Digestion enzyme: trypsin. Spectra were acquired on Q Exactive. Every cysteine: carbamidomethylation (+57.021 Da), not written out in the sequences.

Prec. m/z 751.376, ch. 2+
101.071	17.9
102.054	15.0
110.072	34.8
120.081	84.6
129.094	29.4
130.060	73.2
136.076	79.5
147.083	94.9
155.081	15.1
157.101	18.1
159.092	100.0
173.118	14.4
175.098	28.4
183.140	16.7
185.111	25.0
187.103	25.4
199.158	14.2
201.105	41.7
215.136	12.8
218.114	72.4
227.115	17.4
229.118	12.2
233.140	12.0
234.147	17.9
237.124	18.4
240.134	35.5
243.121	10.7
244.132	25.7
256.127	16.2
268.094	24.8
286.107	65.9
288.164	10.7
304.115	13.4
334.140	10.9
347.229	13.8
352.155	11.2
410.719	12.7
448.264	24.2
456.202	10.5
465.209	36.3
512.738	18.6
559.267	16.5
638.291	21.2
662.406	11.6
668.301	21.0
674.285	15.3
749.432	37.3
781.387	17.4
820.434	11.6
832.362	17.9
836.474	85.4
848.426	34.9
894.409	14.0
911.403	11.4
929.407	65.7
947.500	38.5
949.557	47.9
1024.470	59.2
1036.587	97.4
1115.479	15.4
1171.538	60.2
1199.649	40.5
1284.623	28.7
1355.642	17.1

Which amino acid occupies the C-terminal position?
Glutamine (Q)

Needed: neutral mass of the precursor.
(m/z − 1.00728) × 2 = 1500.737 Da.

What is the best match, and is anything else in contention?
DLSSHQLNEFLAQ
Probability correct: 0.90
Also possible: n/a

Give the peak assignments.
101.07 imm Q
102.05 imm E
110.07 imm H
120.08 imm F
218.11 y2
229.12 b2
512.74 b9++
668.30 b6
781.39 b7
1024.47 b9
1171.54 b10
1284.62 b11

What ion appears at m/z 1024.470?
The ion at m/z 1024.470 is b9, corresponding to the first 9 residues (DLSSHQLNE), charge 1+.

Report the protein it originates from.
Leukotriene A-4 hydrolase (LTA4H, P09960), residues 494 to 506.

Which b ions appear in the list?
b2, b6, b7, b9, b10 and b11.